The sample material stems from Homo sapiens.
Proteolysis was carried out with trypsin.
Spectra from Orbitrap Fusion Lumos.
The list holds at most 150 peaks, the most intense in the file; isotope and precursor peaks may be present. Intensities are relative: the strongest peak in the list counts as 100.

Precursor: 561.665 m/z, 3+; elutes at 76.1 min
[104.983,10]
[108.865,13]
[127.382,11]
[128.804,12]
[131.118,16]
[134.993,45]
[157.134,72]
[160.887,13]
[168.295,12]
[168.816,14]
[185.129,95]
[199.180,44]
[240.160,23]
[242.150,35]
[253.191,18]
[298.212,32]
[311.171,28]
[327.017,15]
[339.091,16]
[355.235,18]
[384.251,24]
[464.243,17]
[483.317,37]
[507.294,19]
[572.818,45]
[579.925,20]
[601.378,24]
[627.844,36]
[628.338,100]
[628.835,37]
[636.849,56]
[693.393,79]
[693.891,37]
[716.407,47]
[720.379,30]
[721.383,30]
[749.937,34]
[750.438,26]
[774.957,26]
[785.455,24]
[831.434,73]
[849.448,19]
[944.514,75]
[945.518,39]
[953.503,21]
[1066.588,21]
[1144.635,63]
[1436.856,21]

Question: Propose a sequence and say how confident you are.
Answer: IALLQSLLDDANLRK (prob. 99%)

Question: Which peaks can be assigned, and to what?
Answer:
a2 157.134
b2 185.129
internal-LQ 242.150
b3 298.212
internal-LLQ 355.235
y8-NH3++ 464.243
y10++ 572.818
y5 601.378
y11-H2O++ 627.844
y11-NH3++ 628.338
y11-NH3++ 13C 628.835
y11++ 636.849
y12++ 693.393
y12++ 13C 693.891
y6 716.407
y13++ 749.937
y13++ 13C 750.438
y14++ 785.455
y7 831.434
y8 944.514
y8 13C 945.518
y10 1144.635

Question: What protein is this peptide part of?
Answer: Protein Hook homolog 3 (HOOK3, Q86VS8), residues 489 to 503.

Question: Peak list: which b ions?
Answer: b2 and b3.

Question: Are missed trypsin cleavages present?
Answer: 1 (after R14).

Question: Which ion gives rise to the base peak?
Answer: The signal at m/z 628.338 is annotated y11-NH3++: the last 11 residues (QSLLDDANLRK), charge 2+ after loss of ammonia.